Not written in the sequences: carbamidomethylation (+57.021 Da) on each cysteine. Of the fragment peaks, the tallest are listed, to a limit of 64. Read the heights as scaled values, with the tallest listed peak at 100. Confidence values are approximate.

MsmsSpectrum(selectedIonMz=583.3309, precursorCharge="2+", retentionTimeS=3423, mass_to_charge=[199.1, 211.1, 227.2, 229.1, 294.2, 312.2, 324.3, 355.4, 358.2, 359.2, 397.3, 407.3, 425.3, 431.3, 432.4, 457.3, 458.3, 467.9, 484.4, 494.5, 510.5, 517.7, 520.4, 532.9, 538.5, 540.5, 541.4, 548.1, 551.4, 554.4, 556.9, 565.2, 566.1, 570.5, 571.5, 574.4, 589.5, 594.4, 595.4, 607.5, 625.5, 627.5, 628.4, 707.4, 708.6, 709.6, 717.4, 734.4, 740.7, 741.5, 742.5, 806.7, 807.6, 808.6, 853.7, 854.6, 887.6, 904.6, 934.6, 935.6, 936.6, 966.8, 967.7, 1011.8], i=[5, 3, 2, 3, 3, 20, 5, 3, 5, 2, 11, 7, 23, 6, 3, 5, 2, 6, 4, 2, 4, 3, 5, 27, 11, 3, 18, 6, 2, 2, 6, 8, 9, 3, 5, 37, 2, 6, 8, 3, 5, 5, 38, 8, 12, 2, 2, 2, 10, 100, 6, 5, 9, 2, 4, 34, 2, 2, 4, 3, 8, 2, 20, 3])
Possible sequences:
#1 TPLIISGEAEK(+8.01)	0.99
Elemental formula: C45[13C]6H88N10[15N]2O18 | Precursor error: -0.8 ppm | Backbone bonds with an ion: 9 of 10 | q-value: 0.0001 | Organism: Staphylococcus aureus
Fragment matches:
- y3+ +AEK(+8.01), 355.4
- y4+ +E, 484.4
- y5+ +G, 541.4
- y6+ +S, 628.4
- y7+ +I, 741.5
- y8+ +I, 854.6
- y9+ +L, 967.7
- y10++ +P, 532.9
- b3+ +TPL, 312.2
- b4+ +I, 425.3
- b5+ +I, 538.5
- b6+ +S, 625.5
- b10+, 1011.8
- b3-H2O+, 294.2
- b4-H2O+, 407.3
- b5-H2O+, 520.4
- b6-H2O+, 607.5
- a4+, 397.3
- a5+, 510.5
- parent-H2O++, 574.4
- y7+ M+1, 742.5

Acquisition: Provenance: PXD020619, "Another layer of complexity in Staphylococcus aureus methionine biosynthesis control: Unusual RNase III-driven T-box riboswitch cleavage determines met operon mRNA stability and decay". In terms of species, the sample is from Staphylococcus aureus subsp. aureus str. Newman. Proteins were subjected to digestion with trypsin. Tandem mass spectra were obtained by CID. Fragment tolerance: 0.5 m/z.